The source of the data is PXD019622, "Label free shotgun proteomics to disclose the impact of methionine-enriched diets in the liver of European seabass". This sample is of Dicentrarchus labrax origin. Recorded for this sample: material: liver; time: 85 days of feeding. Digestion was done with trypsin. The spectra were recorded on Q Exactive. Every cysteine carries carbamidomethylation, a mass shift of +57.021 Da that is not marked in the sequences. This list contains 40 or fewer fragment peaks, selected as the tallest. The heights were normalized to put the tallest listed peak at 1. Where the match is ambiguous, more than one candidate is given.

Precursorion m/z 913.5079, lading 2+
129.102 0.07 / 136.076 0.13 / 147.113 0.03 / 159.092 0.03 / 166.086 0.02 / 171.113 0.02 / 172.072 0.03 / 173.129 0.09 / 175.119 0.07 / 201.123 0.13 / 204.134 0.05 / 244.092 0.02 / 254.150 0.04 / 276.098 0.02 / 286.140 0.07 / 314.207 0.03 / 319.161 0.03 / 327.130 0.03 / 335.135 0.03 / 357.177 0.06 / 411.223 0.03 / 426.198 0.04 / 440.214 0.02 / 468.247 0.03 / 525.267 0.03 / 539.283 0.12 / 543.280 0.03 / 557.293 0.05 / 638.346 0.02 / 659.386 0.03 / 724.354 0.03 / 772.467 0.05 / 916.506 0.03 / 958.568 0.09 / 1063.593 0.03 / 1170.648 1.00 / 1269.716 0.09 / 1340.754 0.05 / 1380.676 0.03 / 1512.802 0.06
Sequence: TVLGDAVPDSVLTQAAIR, confident, 99%
Molecular formula: C79H136N22O27
Theoretical neutral mass: 1824.9945 Da
Precursor mass error: +3.7 ppm
Share of listed intensity explained: 72%
Precursor neutral mass: 1825.001 Da
Peak identities:
175.119  y1
659.386  y6
772.467  y7
958.568  y9
1170.648  y11
1269.716  y12
1340.754  y13
1512.802  y15
201.123  b2
314.207  b3
557.293  b6
468.247  b5-H2O
539.283  b6-H2O
638.346  b7-H2O
173.129  a2
171.113  internal LG
244.092  internal GDA
286.140  internal LGD
357.177  internal LGDA